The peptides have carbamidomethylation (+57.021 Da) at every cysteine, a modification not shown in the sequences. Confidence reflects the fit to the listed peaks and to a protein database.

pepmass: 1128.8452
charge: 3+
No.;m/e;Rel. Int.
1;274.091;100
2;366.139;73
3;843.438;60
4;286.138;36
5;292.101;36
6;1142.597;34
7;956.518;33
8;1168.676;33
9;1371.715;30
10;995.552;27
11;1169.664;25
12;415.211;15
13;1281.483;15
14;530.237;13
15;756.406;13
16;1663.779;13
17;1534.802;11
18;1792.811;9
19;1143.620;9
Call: VGEFSENDSSNDPTIEEYTQWLSLIDHMK, probable, 90%
PTMs: none; Formula: C147H218N36O54S; Intensity explained: 43%; Bond coverage: 9 of 28; Precursor neutral mass: 3383.514 Da; Order not shown by the fragments: V1-E3, F4-D12, P13-Y18, T19-Q20, H27-K29
Fragment ions: 286.138 b(3), 415.211 y(3), 530.237 y(4), 756.406 y(6), 843.438 y(7), 956.518 y(8), 1142.597 y(9), 1281.483 b(12), 1371.715 y(11)

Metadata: Organisms in this study: Aedes aegypti and Dengue virus. Proteins were digested with trypsin.